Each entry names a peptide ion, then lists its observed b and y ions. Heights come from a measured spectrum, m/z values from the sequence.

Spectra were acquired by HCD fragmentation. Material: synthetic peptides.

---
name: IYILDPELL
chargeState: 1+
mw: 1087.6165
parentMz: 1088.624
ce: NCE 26
ms2:
  - [245.186, 3, "y2"]
  - [277.155, 21, "b2"]
  - [374.229, 1, "y3"]
  - [390.239, 23, "b3"]
  - [471.281, 100, "y4"]
  - [503.323, 6, "b4"]
  - [586.308, 18, "y5"]
  - [618.350, 31, "b5"]
  - [699.392, 9, "y6"]
  - [715.403, 2, "b6"]
  - [812.476, 5, "y7"]
  - [844.445, 23, "b7"]
  - [957.529, 30, "b8"]
  - [975.540, 1, "y8"]

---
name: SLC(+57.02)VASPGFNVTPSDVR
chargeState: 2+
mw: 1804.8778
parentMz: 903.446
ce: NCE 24
ms2:
  - [175.119, 2, "y1"]
  - [201.123, 2, "b2"]
  - [274.187, 11, "y2"]
  - [361.154, 21, "b3"]
  - [460.222, 11, "b4"]
  - [531.260, 11, "b5"]
  - [573.299, 28, "y5"]
  - [594.804, 10, "y11^2"]
  - [618.292, 13, "b6"]
  - [638.320, 9, "y12^2"]
  - [674.347, 17, "y6"]
  - [723.373, 2, "y14^2"]
  - [773.415, 5, "y7"]
  - [803.388, 9, "y15^2"]
  - [887.458, 10, "y8"]
  - [919.434, 3, "b9"]
  - [1033.477, 2, "b10"]
  - [1034.526, 3, "y9"]
  - [1091.548, 6, "y10"]
  - [1132.546, 6, "b11"]
  - [1188.601, 100, "y11"]
  - [1233.593, 6, "b12"]
  - [1275.633, 41, "y12"]
  - [1346.670, 32, "y13"]
  - [1445.738, 8, "y14"]
  - [1605.769, 2, "y15"]

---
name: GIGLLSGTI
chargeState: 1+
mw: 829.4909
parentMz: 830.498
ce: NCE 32
ms2:
  - [171.113, 13, "b2"]
  - [228.134, 66, "b3"]
  - [233.150, 9, "y2"]
  - [290.171, 7, "y3"]
  - [341.218, 100, "b4"]
  - [377.203, 10, "y4"]
  - [454.302, 15, "b5"]
  - [490.287, 25, "y5"]
  - [541.334, 9, "b6"]
  - [699.404, 12, "b8"]

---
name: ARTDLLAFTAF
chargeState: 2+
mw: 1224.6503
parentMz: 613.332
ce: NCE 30
ms2:
  - [166.086, 51, "y1"]
  - [237.123, 40, "y2"]
  - [335.698, 4, "b6^2"]
  - [338.171, 8, "y3"]
  - [371.216, 16, "b7^2"]
  - [444.220, 7, "b4"]
  - [444.751, 6, "b8^2"]
  - [485.239, 2, "y4"]
  - [495.274, 16, "b9^2"]
  - [530.793, 3, "b10^2"]
  - [557.304, 11, "b5"]
  - [670.388, 60, "b6"]
  - [741.425, 100, "b7"]
  - [888.494, 48, "b8"]
  - [989.541, 29, "b9"]
  - [1060.579, 23, "b10"]

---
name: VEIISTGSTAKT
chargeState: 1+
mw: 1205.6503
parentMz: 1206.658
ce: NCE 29
ms2:
  - [229.118, 36, "b2"]
  - [248.160, 15, "y2"]
  - [319.198, 4, "y3"]
  - [342.202, 76, "b3"]
  - [420.245, 18, "y4"]
  - [455.286, 31, "b4"]
  - [507.277, 23, "y5"]
  - [542.318, 13, "b5"]
  - [564.299, 66, "y6"]
  - [643.366, 5, "b6"]
  - [665.346, 54, "y7"]
  - [700.388, 19, "b7"]
  - [752.378, 100, "y8"]
  - [787.420, 11, "b8"]
  - [865.463, 35, "y9"]
  - [888.467, 8, "b9"]
  - [959.504, 17, "b10"]
  - [978.547, 34, "y10"]
  - [1087.599, 15, "b11"]
  - [1107.589, 7, "y11"]

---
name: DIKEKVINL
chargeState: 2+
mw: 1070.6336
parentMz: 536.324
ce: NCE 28
ms2:
  - [132.102, 17, "y1"]
  - [229.118, 48, "b2"]
  - [246.145, 57, "y2"]
  - [357.213, 13, "b3"]
  - [359.229, 9, "y3"]
  - [413.755, 26, "b7^2"]
  - [422.269, 100, "y7^2"]
  - [470.777, 17, "b8^2"]
  - [478.811, 87, "y8^2"]
  - [486.256, 13, "b4"]
  - [586.392, 13, "y5"]
  - [614.351, 13, "b5"]
  - [713.419, 30, "b6"]
  - [715.435, 57, "y6"]
  - [826.503, 70, "b7"]
  - [843.530, 74, "y7"]
  - [940.546, 9, "b8"]

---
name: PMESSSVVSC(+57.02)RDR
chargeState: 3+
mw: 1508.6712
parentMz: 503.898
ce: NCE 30
ms2:
  - [175.119, 8, "y1"]
  - [229.101, 10, "b2"]
  - [358.143, 3, "b3"]
  - [489.743, 2, "y8^2"]
  - [533.259, 6, "y9^2"]
  - [576.775, 31, "y10^2"]
  - [641.296, 100, "y11^2"]
  - [693.310, 1, "y5"]
  - [706.816, 97, "y12^2"]

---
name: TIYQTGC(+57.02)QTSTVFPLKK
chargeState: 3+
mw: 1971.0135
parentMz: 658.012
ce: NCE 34
ms2:
  - [147.113, 13, "y1"]
  - [215.139, 55, "b2"]
  - [275.208, 28, "y2"]
  - [316.710, 1, "y5^2"]
  - [378.202, 5, "b3"]
  - [388.292, 7, "y3"]
  - [416.768, 1, "y7^2"]
  - [460.284, 1, "y8^2"]
  - [485.345, 100, "y4"]
  - [506.261, 1, "b4"]
  - [607.309, 2, "b5"]
  - [632.413, 48, "y5"]
  - [654.853, 4, "y11^2"]
  - [664.330, 2, "b6"]
  - [683.363, 4, "y12^2"]
  - [731.481, 12, "y6"]
  - [733.887, 15, "y13^2"]
  - [797.917, 5, "y14^2"]
  - [832.529, 21, "y7"]
  - [879.448, 12, "y15^2"]
  - [919.561, 30, "y8"]
  - [1020.609, 24, "y9"]
  - [1148.667, 9, "y10"]
  - [1308.698, 4, "y11"]
  - [1365.719, 11, "y12"]
  - [1466.767, 15, "y13"]

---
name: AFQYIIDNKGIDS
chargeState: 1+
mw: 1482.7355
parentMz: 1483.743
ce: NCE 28
ms2:
  - [347.171, 62, "b3"]
  - [510.235, 98, "b4"]
  - [519.277, 39, "y5"]
  - [623.319, 100, "b5"]
  - [633.320, 95, "y6"]
  - [736.403, 34, "b6"]
  - [748.347, 68, "y7"]
  - [851.430, 16, "b7"]
  - [861.431, 73, "y8"]
  - [965.473, 10, "b8"]
  - [974.515, 19, "y9"]
  - [1093.568, 19, "b9"]
  - [1137.579, 19, "y10"]
  - [1150.589, 56, "b10"]
  - [1263.673, 68, "b11"]
  - [1265.637, 9, "y11"]
  - [1378.700, 59, "b12"]

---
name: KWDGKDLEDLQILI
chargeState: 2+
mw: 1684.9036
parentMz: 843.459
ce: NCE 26
ms2:
  - [132.102, 1, "y1"]
  - [245.186, 13, "y2"]
  - [315.182, 2, "b2"]
  - [358.270, 3, "y3"]
  - [430.208, 7, "b3"]
  - [486.329, 3, "y4"]
  - [487.230, 1, "b4"]
  - [544.256, 2, "b9^2"]
  - [600.798, 8, "b10^2"]
  - [615.325, 3, "b5"]
  - [664.828, 61, "b11^2"]
  - [721.370, 100, "b12^2"]
  - [730.352, 4, "b6"]
  - [777.912, 47, "b13^2"]
  - [972.479, 7, "b8"]
  - [1087.505, 6, "b9"]
  - [1200.589, 8, "b10"]
  - [1256.710, 1, "y11"]
  - [1328.648, 9, "b11"]
  - [1441.732, 5, "b12"]

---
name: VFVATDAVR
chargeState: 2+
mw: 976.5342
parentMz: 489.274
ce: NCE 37
ms2:
  - [175.119, 33, "y1"]
  - [247.144, 75, "b2"]
  - [274.187, 4, "y2"]
  - [345.224, 67, "y3"]
  - [460.251, 11, "y4"]
  - [561.299, 32, "y5"]
  - [632.336, 98, "y6"]
  - [731.405, 100, "y7"]
  - [878.473, 17, "y8"]

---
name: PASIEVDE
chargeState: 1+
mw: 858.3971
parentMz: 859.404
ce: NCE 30
ms2:
  - [148.060, 4, "y1"]
  - [169.097, 23, "b2"]
  - [256.129, 79, "b3"]
  - [263.087, 13, "y2"]
  - [362.156, 6, "y3"]
  - [369.213, 30, "b4"]
  - [491.198, 5, "y4"]
  - [498.256, 100, "b5"]
  - [597.324, 32, "b6"]
  - [604.282, 3, "y5"]
  - [712.351, 21, "b7"]

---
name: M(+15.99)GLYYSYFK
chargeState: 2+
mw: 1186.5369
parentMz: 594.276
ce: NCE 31
ms2:
  - [147.113, 35, "y1"]
  - [205.064, 53, "b2"]
  - [294.181, 53, "y2"]
  - [318.148, 57, "b3"]
  - [457.245, 18, "y3"]
  - [481.212, 5, "b4"]
  - [544.277, 45, "y4"]
  - [707.340, 68, "y5"]
  - [870.403, 100, "y6"]
  - [983.487, 17, "y7"]
  - [1040.509, 23, "y8"]

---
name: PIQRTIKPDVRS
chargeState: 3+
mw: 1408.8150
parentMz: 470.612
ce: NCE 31
ms2:
  - [106.050, 7, "y1"]
  - [211.144, 10, "b2"]
  - [248.156, 2, "b4^2"]
  - [287.153, 47, "y5^2"]
  - [298.679, 11, "b5^2"]
  - [339.203, 2, "b3"]
  - [351.201, 4, "y6^2"]
  - [355.221, 5, "b6^2"]
  - [361.219, 100, "y3"]
  - [419.269, 23, "b7^2"]
  - [476.246, 11, "y4"]
  - [525.309, 25, "b9^2"]
  - [573.299, 88, "y5"]
  - [596.352, 9, "b5"]
  - [600.346, 50, "y10^2"]
  - [656.888, 50, "y11^2"]
  - [701.394, 9, "y6"]
  - [709.436, 27, "b6"]
  - [837.531, 19, "b7"]